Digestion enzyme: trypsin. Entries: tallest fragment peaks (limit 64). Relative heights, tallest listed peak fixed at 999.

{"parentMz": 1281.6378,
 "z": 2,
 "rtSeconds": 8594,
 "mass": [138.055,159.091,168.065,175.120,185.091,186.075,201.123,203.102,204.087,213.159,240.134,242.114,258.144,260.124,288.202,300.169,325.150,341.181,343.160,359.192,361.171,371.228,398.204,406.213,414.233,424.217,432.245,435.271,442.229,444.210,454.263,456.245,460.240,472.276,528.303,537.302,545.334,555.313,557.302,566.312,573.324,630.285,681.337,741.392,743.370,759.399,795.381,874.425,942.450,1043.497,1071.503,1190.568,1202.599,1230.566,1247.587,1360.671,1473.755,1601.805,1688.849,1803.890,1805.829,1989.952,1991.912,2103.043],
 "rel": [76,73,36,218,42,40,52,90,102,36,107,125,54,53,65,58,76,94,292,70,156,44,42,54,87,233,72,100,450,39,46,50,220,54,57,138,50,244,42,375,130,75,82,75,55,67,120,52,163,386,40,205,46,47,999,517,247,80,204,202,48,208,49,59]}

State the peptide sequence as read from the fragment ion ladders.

The precursor ion (m/z 1281.6378, charge 2+) has a neutral mass of 2561.261 Da.

Series: y; read from: C-terminus; start: water plus a proton (19.018):
y1 175.120: +156.102 = R
y2 288.202: +113.082 = L/I
y3 435.271: +147.069 = F
y4 566.312: +131.041 = M
y5 681.337: +115.025 = D
y6 795.381: +114.044 = N
y7 942.450: +147.069 = F
y8 1043.497: +101.047 = T
y9 1190.568: +147.071 = F
y10 1247.587: +57.019 = G
y11 1360.671: +113.084 = L/I
y12 1473.755: +113.084 = L/I
y13 1601.805: +128.050 = Q
y14 1688.849: +87.044 = S
y16 1989.952: +301.103 = a gap that could be D + W
y17 2103.043: +113.091 = L/I
From the final y ion to the full peptide (MH+): 459.23 = a gap, not read here

b ions, from the N-terminus, starting at a proton (1.007):
b2 203.102: +202.095 = a gap that could be A + M, or T + T
b3 260.124: +57.022 = G
b4 361.171: +101.047 = T
b5 460.240: +99.069 = V
b6 573.324: +113.084 = L/I
b7 759.399: +186.075 = W
b8 874.425: +115.026 = D
b(n) 1202.599: +328.174 = a gap, not read here

Partial sequence: <gap 202.095>GTVLWDSQLLGFTFNDMFLR. I and L are not distinguished.

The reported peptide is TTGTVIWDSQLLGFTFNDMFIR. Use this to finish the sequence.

202.095 = TT (calculated 202.095)
Peptide mass: 2561.262 Da (calculated).

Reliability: almost certain, 99%
Explained peaks:
y1: 175.120
y2: 288.202
y3: 435.271
y4: 566.312
y5: 681.337
y6: 795.381
y7: 942.450
y8: 1043.497
y9: 1190.568
y10: 1247.587
y11: 1360.671
y12: 1473.755
y13: 1601.805
y14: 1688.849
y16: 1989.952
y17: 2103.043
b2: 203.102
b3: 260.124
b4: 361.171
b5: 460.240
b6: 573.324
b7: 759.399
b8: 874.425
b11: 1202.599
y10-NH3: 1230.566
b2-H2O: 185.091
b3-H2O: 242.114
b4-H2O: 343.160
b5-H2O: 442.229
b6-H2O: 555.313
b7-H2O: 741.392
b10-H2O: 1071.503
a5: 432.245
TV internal: 201.123
VI internal: 213.159
GTV-H2O internal: 240.134
GTV internal: 258.144
IW internal: 300.169
TGTV internal: 359.192
GTVI internal: 371.228
DSQL internal: 444.210
immonium W: 159.091